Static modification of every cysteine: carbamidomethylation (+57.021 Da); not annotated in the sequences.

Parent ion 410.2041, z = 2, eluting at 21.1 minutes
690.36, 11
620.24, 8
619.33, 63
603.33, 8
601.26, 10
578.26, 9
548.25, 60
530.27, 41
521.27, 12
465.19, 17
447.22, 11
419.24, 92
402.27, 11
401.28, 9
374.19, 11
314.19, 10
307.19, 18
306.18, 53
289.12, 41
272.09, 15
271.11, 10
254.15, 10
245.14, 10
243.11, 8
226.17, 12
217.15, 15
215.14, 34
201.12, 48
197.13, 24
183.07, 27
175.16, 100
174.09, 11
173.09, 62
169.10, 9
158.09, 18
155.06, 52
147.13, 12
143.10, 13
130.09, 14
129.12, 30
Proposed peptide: EAAEIMR
Est. probability: 99%
Modifications: none
Theoretical neutral mass: 818.3956 Da
Precursor mass error: -2.4 ppm
Bonds covered: 6 of 6
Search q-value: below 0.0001
Neutral mass: 818.394 Da
Order not shown by the fragments: none
Labelled peaks: y1 +R 175.16; y2 +M 306.18; y3 +I 419.24; y4 +E 548.25; y5 +A 619.33; y6 +A 690.36; b2 +EA 201.12; b3 +A 272.09; y1-NH3 158.09; y2-NH3 289.12; y3-NH3 402.27; b2-H2O 183.07; b3-H2O 254.15; a2 173.09; y5 iso1 620.24

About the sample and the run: Source organism: Homo sapiens. The sample: run type: fraction series; strain: HCCLM3; material: cultured cells; health: hepatocellular carcinoma; medium: DMEM with 10% fetal bovine serum; extract: whole-cell lysate tryptic peptides, high-pH reversed-phase fractionated; fraction: 1. The digesting enzyme was trypsin. Precursors were fragmented using HCD; instrument: Q Exactive HF. Fragment m/z values are accurate only to about 0.5.